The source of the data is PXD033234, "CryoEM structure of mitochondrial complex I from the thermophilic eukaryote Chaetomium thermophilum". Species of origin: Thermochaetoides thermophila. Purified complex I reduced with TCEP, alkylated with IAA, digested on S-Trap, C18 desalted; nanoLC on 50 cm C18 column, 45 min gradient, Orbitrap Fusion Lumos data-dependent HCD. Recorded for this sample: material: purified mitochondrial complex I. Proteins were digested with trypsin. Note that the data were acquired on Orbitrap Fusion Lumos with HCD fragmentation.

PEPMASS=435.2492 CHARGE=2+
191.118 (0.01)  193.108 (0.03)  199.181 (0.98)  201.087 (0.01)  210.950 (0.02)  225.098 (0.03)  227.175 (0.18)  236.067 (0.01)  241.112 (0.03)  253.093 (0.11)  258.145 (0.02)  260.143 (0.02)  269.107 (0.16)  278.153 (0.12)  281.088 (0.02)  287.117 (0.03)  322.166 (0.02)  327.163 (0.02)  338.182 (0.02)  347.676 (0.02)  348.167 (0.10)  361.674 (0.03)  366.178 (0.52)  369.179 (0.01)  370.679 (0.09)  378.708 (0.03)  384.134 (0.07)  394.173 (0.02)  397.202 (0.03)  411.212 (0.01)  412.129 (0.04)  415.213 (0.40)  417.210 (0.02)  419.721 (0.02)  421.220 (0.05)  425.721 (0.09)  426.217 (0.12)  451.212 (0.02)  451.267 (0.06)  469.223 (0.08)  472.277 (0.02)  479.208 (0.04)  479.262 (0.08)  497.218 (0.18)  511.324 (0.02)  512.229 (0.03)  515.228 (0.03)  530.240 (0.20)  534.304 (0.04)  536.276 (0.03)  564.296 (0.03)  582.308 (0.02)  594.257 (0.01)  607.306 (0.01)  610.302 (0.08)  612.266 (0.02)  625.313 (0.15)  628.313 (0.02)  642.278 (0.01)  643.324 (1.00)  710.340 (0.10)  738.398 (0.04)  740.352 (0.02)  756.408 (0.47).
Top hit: IILDHMK
Match confidence: 0.99
PTMs: none
Molecular formula: C39H68N10O10S
Calculated monoisotopic mass: 868.4841 Da
Mass error: -0.2 ppm
Cleavages seen: 5 of 6
Species: Chaetomium thermophilum
Measured neutral mass: 868.484 Da
Order not shown by the fragments: M6-K7
Ions assigned: 643.324 [y5]; 199.181 [a2]; 366.178 [int. LDH]; 756.408 [y6]; 415.213 [y3]; 530.240 [y4]; 227.175 [b2]; 497.218 [int. LDHM]; 269.107 [int. HM]; 625.313 [y5-18]; 278.153 [y2]; 253.093 [int. DH]; 479.262 [int. ILDH]; 384.134 [int. DHM]; 738.398 [y6-18]; 512.229 [y4-18]; 378.708 [y6^2+]; 241.112 [int. HM-28]; 225.098 [int. DH-28]; 397.202 [y3-18]; 322.166 [y5^2+]; 260.143 [y2-18]